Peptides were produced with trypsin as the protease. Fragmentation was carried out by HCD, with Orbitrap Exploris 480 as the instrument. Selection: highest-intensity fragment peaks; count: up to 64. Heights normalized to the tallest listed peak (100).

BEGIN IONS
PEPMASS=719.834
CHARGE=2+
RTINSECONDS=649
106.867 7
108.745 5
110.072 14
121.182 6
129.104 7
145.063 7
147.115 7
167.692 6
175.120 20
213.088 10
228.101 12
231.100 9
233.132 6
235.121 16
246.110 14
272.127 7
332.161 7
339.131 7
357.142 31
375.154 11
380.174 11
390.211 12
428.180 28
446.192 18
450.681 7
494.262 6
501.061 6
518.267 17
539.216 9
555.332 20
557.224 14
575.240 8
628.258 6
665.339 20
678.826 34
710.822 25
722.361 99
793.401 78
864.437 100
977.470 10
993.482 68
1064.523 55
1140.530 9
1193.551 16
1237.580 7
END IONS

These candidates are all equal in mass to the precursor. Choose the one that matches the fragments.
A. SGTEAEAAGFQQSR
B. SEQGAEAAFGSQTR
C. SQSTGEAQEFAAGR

Option A.

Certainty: 99%
Interpreted peaks:
- y8, 864.437
- y6, 722.361
- y7, 793.401
- y9, 993.482
- y10, 1064.523
- b4-H2O, 357.142
- b5-H2O, 428.180
- p-H2O++, 710.822
- y5, 665.339
- y1, 175.120
- b5, 446.192
- y4, 518.267
- y11, 1193.551
- b3, 246.110
- b6-H2O, 557.224
- b3-H2O, 228.101
- y3, 390.211
- b4, 375.154
- TE-H2O internal, 213.088
- TE internal, 231.100
- b6, 575.240
- b2, 145.063
- AEA internal, 272.127
- b7-H2O, 628.258